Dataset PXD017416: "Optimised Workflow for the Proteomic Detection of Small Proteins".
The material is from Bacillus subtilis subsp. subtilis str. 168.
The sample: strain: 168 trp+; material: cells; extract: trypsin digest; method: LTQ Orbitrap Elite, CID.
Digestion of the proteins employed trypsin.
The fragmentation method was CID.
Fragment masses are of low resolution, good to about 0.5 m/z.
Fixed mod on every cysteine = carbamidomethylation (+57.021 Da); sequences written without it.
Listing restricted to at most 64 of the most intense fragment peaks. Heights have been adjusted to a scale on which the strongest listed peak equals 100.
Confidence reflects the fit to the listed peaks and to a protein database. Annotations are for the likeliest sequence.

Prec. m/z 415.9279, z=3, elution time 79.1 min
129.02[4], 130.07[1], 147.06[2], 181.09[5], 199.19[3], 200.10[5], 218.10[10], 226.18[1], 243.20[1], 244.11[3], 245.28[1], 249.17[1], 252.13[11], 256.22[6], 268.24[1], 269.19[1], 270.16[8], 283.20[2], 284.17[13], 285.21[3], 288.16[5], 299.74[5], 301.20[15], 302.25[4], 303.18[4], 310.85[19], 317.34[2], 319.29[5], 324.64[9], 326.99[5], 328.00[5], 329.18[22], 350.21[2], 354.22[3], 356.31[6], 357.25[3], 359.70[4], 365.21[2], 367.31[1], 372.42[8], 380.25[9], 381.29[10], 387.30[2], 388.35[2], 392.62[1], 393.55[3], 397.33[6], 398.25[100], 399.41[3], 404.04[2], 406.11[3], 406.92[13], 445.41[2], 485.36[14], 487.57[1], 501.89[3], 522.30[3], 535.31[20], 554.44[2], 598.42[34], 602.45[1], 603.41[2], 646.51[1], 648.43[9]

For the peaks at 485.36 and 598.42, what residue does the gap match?
The gap comes to 113.06. The residue that fits is leucine or isoleucine (L/I), residue mass 113.08.

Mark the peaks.
244.11 -> y2, 299.74 -> y5²⁺, 324.64 -> b6²⁺, 356.31 -> y6²⁺, 372.42 -> b7-H2O²⁺, 381.29 -> b7²⁺, 485.36 -> y4, 501.89 -> b9²⁺, 535.31 -> b5, 598.42 -> y5, 648.43 -> b6

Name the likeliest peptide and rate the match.
VHINALLQLPK
Assignment confidence: confident, 99%